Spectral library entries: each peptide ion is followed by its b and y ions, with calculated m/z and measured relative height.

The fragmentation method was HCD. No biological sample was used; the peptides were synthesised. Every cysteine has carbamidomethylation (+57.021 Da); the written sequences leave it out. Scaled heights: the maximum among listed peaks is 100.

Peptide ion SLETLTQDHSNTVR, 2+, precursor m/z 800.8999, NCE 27
• 175.119 ... 16 [y(1)]
• 201.123 ... 32 [b(2)]
• 274.187 ... 5 [y(2)]
• 330.166 ... 17 [b(3)]
• 375.235 ... 6 [y(3)]
• 431.214 ... 30 [b(4)]
• 489.278 ... 9 [y(4)]
• 529.255 ... 21 [y(9)(2+)]
• 544.298 ... 10 [b(5)]
• 576.310 ... 23 [y(5)]
• 585.797 ... 15 [y(10)(2+)]
• 636.321 ... 60 [y(11)(2+)]
• 645.345 ... 7 [b(6)]
• 700.842 ... 55 [y(12)(2+)]
• 713.369 ... 34 [y(6)]
• 757.384 ... 9 [y(13)(2+)]
• 828.396 ... 33 [y(7)]
• 956.454 ... 47 [y(8)]
• 1025.490 ... 7 [b(9)]
• 1057.502 ... 100 [y(9)]
• 1170.586 ... 25 [y(10)]
• 1226.565 ... 3 [b(11)]
• 1271.634 ... 24 [y(11)]
• 1400.676 ... 12 [y(12)]
• 1426.681 ... 5 [b(13)]

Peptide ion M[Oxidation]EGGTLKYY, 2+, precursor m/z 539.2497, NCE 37
• 182.081 ... 100 [y(1)]
• 277.085 ... 60 [b(2)]
• 334.107 ... 19 [b(3)]
• 345.145 ... 99 [y(2)]
• 391.128 ... 11 [b(4)]
• 473.239 ... 74 [y(3)]
• 492.176 ... 13 [b(5)]
• 586.324 ... 20 [y(4)]
• 605.260 ... 7 [b(6)]
• 687.371 ... 5 [y(5)]
• 733.355 ... 4 [b(7)]
• 744.393 ... 6 [y(6)]
• 801.414 ... 13 [y(7)]
• 930.457 ... 4 [y(8)]

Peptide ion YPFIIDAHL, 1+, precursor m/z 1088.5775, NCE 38
• 261.123 ... 99 [b(2)]
• 269.161 ... 100 [y(2)]
• 340.198 ... 14 [y(3)]
• 408.192 ... 86 [b(3)]
• 455.225 ... 28 [y(4)]
• 521.276 ... 20 [b(4)]

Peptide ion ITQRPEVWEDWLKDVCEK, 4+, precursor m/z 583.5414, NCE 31
• 147.113 ... 6 [y(1)]
• 215.139 ... 7 [b(2)]
• 250.153 ... 1 [b(4)(2+)]
• 276.155 ... 2 [y(2)]
• 363.201 ... 1 [b(6)(2+)]
• 389.692 ... 3 [y(6)(2+)]
• 412.735 ... 1 [b(7)(2+)]
• 436.186 ... 2 [y(3)]
• 446.234 ... 2 [y(7)(2+)]
• 499.299 ... 1 [b(4)]
• 505.775 ... 1 [b(8)(2+)]
• 535.254 ... 6 [y(4)]
• 536.257 ... 1 [y(12)(3+)]
• 539.273 ... 10 [y(8)(2+)]
• 596.787 ... 6 [y(9)(2+)]
• 650.281 ... 8 [y(5)]
• 661.308 ... 5 [y(10)(2+)]
• 663.656 ... 4 [y(15)(3+)]
• 706.342 ... 41 [y(16)(3+)]
• 720.849 ... 1 [b(11)(2+)]
• 740.025 ... 100 [y(17)(3+)]
• 754.348 ... 5 [y(11)(2+)]
• 778.376 ... 12 [y(6)]
• 803.882 ... 1 [y(12)(2+)]
• 824.462 ... 3 [b(7)]
• 841.438 ... 1 [b(13)(2+)]
• 891.460 ... 5 [y(7)]
• 916.930 ... 2 [y(14)(2+)]
• 1077.540 ... 2 [y(8)]
• 1192.567 ... 2 [y(9)]
• 1254.611 ... 1 [b(10)]
• 1321.609 ... 1 [y(10)]
• 1440.691 ... 1 [b(11)]

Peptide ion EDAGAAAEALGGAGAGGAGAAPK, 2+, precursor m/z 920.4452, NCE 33
• 147.113 ... 7 [y(1)]
• 244.166 ... 57 [y(2)]
• 245.077 ... 9 [b(2)]
• 315.203 ... 24 [y(3)]
• 316.114 ... 12 [b(3)]
• 373.135 ... 12 [b(4)]
• 386.240 ... 7 [y(4)]
• 443.261 ... 24 [y(5)]
• 444.173 ... 20 [b(5)]
• 514.298 ... 9 [y(6)]
• 515.210 ... 26 [b(6)]
• 571.320 ... 12 [y(7)]
• 586.247 ... 21 [b(7)]
• 628.341 ... 30 [y(8)]
• 699.378 ... 10 [y(9)]
• 715.289 ... 15 [b(8)]
• 756.400 ... 40 [y(10)]
• 786.326 ... 14 [b(9)]
• 827.437 ... 13 [y(11)]
• 884.458 ... 32 [y(12)]
• 899.411 ... 2 [b(10)]
• 941.480 ... 100 [y(13)]
• 1054.564 ... 40 [y(14)]
• 1084.491 ... 2 [b(13)]
• 1125.601 ... 31 [y(15)]
• 1254.644 ... 23 [y(16)]
• 1325.681 ... 23 [y(17)]
• 1396.718 ... 13 [y(18)]

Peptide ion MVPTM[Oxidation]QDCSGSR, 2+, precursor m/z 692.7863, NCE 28
• 231.116 ... 4 [b(2)]
• 406.204 ... 1 [y(4)]
• 478.682 ... 2 [y(8)(2+)]
• 529.206 ... 3 [y(9)(2+)]
• 566.235 ... 2 [y(5)]
• 577.732 ... 100 [y(10)(2+)]
• 627.266 ... 2 [y(11)(2+)]
• 681.262 ... 2 [y(6)]
• 809.321 ... 4 [y(7)]
• 956.356 ... 4 [y(8)]
• 1057.404 ... 2 [y(9)]
• 1154.457 ... 12 [y(10)]

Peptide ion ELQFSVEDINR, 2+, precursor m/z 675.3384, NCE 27
• 175.119 ... 13 [y(1)]
• 243.134 ... 27 [b(2)]
• 289.162 ... 22 [y(2)]
• 323.661 ... 1 [y(5)(2+)]
• 371.193 ... 53 [b(3)]
• 373.196 ... 2 [y(6)(2+)]
• 402.246 ... 25 [y(3)]
• 416.712 ... 2 [y(7)(2+)]
• 490.246 ... 6 [y(8)(2+)]
• 517.273 ... 38 [y(4)]
• 518.261 ... 14 [b(4)]
• 554.275 ... 17 [y(9)(2+)]
• 605.293 ... 3 [b(5)]
• 610.817 ... 2 [y(10)(2+)]
• 646.315 ... 82 [y(5)]
• 704.361 ... 1 [b(6)]
• 745.384 ... 46 [y(6)]
• 832.416 ... 100 [y(7)]
• 833.404 ... 32 [b(7)]
• 948.431 ... 1 [b(8)]
• 979.484 ... 88 [y(8)]
• 1061.515 ... 1 [b(9)]
• 1107.543 ... 23 [y(9)]
• 1220.627 ... 1 [y(10)]

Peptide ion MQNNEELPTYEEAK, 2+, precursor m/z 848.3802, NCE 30
• 147.113 ... 6 [y(1)]
• 218.150 ... 5 [y(2)]
• 260.106 ... 26 [b(2)]
• 347.193 ... 5 [y(3)]
• 374.149 ... 5 [b(3)]
• 476.235 ... 12 [y(4)]
• 639.298 ... 6 [y(5)]
• 746.277 ... 5 [b(6)]
• 837.399 ... 100 [y(7)]
• 859.361 ... 4 [b(7)]
• 950.483 ... 31 [y(8)]
• 1079.526 ... 25 [y(9)]
• 1208.568 ... 13 [y(10)]
• 1322.611 ... 12 [y(11)]
• 1436.654 ... 20 [y(12)]

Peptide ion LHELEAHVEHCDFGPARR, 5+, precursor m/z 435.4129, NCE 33
• 175.119 ... 32 [y(1)]
• 250.159 ... 15 [y(4)(2+)]
• 251.150 ... 50 [b(2)]
• 278.669 ... 20 [y(5)(2+)]
• 326.824 ... 2 [y(8)(3+)]
• 352.204 ... 100 [y(6)(2+)]
• 372.510 ... 16 [y(9)(3+)]
• 380.193 ... 27 [b(3)]
• 409.717 ... 22 [y(7)(2+)]
• 415.711 ... 3 [b(7)(2+)]
• 448.547 ... 9 [y(11)(3+)]
• 489.732 ... 49 [y(8)(2+)]
• 493.277 ... 2 [b(4)]
• 494.234 ... 17 [y(12)(3+)]
• 517.913 ... 9 [y(13)(3+)]
• 529.767 ... 3 [b(9)(2+)]
• 556.331 ... 3 [y(5)]
• 558.262 ... 30 [y(9)(2+)]
• 560.927 ... 4 [y(14)(3+)]
• 622.320 ... 5 [b(5)]
• 622.783 ... 29 [y(10)(2+)]
• 672.317 ... 28 [y(11)(2+)]
• 693.357 ... 6 [b(6)]
• 703.400 ... 11 [y(6)]
• 740.847 ... 2 [y(12)(2+)]
• 776.365 ... 2 [y(13)(2+)]

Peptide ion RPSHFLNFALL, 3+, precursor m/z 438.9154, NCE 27
• 132.102 ... 37 [y(1)]
• 245.186 ... 11 [y(2)]
• 254.161 ... 1 [b(2)]
• 313.164 ... 4 [b(5)(2+)]
• 369.706 ... 6 [b(6)(2+)]
• 426.727 ... 91 [b(7)(2+)]
• 478.252 ... 7 [b(4)]
• 500.262 ... 100 [b(8)(2+)]
• 535.780 ... 55 [b(9)(2+)]
• 592.322 ... 2 [b(10)(2+)]
• 625.320 ... 4 [b(5)]
• 738.405 ... 6 [b(6)]
• 852.448 ... 8 [b(7)]
• 999.516 ... 2 [b(8)]
• 1070.553 ... 9 [b(9)]

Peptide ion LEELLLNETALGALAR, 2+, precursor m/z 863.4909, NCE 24
• 175.119 ... 7 [y(1)]
• 243.134 ... 28 [b(2)]
• 246.156 ... 12 [y(2)]
• 359.240 ... 14 [y(3)]
• 372.177 ... 49 [b(3)]
• 430.277 ... 9 [y(4)]
• 485.261 ... 58 [b(4)]
• 487.299 ... 43 [y(5)]
• 598.345 ... 58 [b(5)]
• 600.383 ... 22 [y(6)]
• 621.364 ... 2 [y(12)(2+)]
• 671.420 ... 22 [y(7)]
• 677.906 ... 4 [y(13)(2+)]
• 711.429 ... 24 [b(6)]
• 742.428 ... 7 [y(14)(2+)]
• 772.468 ... 39 [y(8)]
• 806.949 ... 2 [y(15)(2+)]
• 825.472 ... 5 [b(7)]
• 901.510 ... 34 [y(9)]
• 954.514 ... 9 [b(8)]
• 1015.553 ... 100 [y(10)]
• 1055.562 ... 4 [b(9)]
• 1126.599 ... 5 [b(10)]
• 1128.637 ... 90 [y(11)]
• 1239.683 ... 5 [b(11)]
• 1241.721 ... 35 [y(12)]
• 1296.705 ... 2 [b(12)]
• 1354.805 ... 9 [y(13)]
• 1367.742 ... 3 [b(13)]
• 1483.848 ... 6 [y(14)]

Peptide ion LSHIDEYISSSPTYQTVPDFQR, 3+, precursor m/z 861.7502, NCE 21
• 175.119 ... 2 [y(1)]
• 201.123 ... 1 [b(2)]
• 303.178 ... 2 [y(2)]
• 331.666 ... 7 [y(5)(2+)]
• 338.182 ... 1 [b(3)]
• 381.201 ... 2 [y(6)(2+)]
• 429.703 ... 1 [b(7)(2+)]
• 450.246 ... 4 [y(3)]
• 451.266 ... 2 [b(4)]
• 486.245 ... 2 [b(8)(2+)]
• 495.754 ... 2 [y(8)(2+)]
• 529.761 ... 2 [b(9)(2+)]
• 565.273 ... 2 [y(4)]
• 566.293 ... 2 [b(5)]
• 573.277 ... 2 [b(10)(2+)]
• 577.285 ... 4 [y(9)(2+)]
• 616.793 ... 1 [b(11)(2+)]
• 662.326 ... 100 [y(5)]
• 665.320 ... 1 [b(12)(2+)]
• 676.336 ... 29 [y(11)(2+)]
• 695.336 ... 3 [b(6)]
• 715.844 ... 3 [b(13)(2+)]
• 719.852 ... 4 [y(12)(2+)]
• 761.394 ... 17 [y(6)]
• 797.375 ... 4 [b(14)(2+)]
• 806.884 ... 2 [y(14)(2+)]
• 858.399 ... 7 [b(7)]
• 862.442 ... 64 [y(7)]
• 863.426 ... 11 [y(15)(2+)]
• 911.928 ... 9 [b(16)(2+)]
• 944.957 ... 1 [y(16)(2+)]
• 961.463 ... 5 [b(17)(2+)]
• 971.483 ... 12 [b(8)]
• 990.500 ... 14 [y(8)]
• 1058.515 ... 4 [b(9)]
• 1145.547 ... 2 [b(10)]
• 1153.564 ... 3 [y(9)]
• 1232.579 ... 8 [b(11)]
• 1254.611 ... 2 [y(10)]
• 1351.664 ... 6 [y(11)]
• 1430.680 ... 3 [b(13)]
• 1438.696 ... 1 [y(12)]
• 1593.743 ... 1 [b(14)]
• 1921.918 ... 1 [b(17)]

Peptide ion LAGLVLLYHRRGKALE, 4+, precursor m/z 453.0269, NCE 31
• 148.060 ... 15 [y(1)]
• 185.128 ... 14 [b(2)]
• 242.150 ... 16 [b(3)]
• 261.145 ... 1 [y(2)]
• 355.234 ... 1 [b(4)]
• 415.254 ... 1 [y(7)(2+)]
• 452.602 ... 5 [y(11)(3+)]
• 454.302 ... 1 [b(5)]
• 483.783 ... 2 [y(8)(2+)]
• 485.625 ... 16 [y(12)(3+)]
• 517.298 ... 1 [y(5)]
• 523.319 ... 10 [y(13)(3+)]
• 542.326 ... 34 [y(14)(3+)]
• 565.315 ... 11 [y(9)(2+)]
• 566.005 ... 19 [y(15)(3+)]
• 621.857 ... 33 [y(10)(2+)]
• 646.901 ... 1 [b(11)(2+)]
• 678.399 ... 96 [y(11)(2+)]
• 727.933 ... 100 [y(12)(2+)]
• 739.459 ... 7 [b(13)(2+)]
• 774.978 ... 4 [b(14)(2+)]
• 784.475 ... 14 [y(13)(2+)]
• 812.986 ... 22 [y(14)(2+)]

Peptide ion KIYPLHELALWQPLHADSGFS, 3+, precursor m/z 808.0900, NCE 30
• 106.050 ... 43 [y(1)]
• 242.186 ... 12 [b(2)]
• 253.118 ... 31 [y(2)]
• 376.726 ... 17 [b(6)(2+)]
• 405.250 ... 14 [b(3)]
• 441.248 ... 45 [b(7)(2+)]
• 497.790 ... 35 [b(8)(2+)]
• 533.308 ... 69 [b(9)(2+)]
• 589.850 ... 41 [b(10)(2+)]
• 682.890 ... 20 [b(11)(2+)]
• 720.295 ... 24 [y(7)]
• 746.919 ... 32 [b(12)(2+)]
• 771.391 ... 9 [y(14)(2+)]
• 920.517 ... 13 [b(15)(2+)]
• 930.432 ... 100 [y(9)]
• 994.572 ... 9 [b(8)]
• 1009.510 ... 10 [y(18)(2+)]
• 1013.549 ... 13 [b(17)(2+)]
• 1065.609 ... 25 [b(9)]
• 1085.576 ... 31 [b(19)(2+)]
• 1178.693 ... 31 [b(10)]
• 1244.569 ... 17 [y(11)]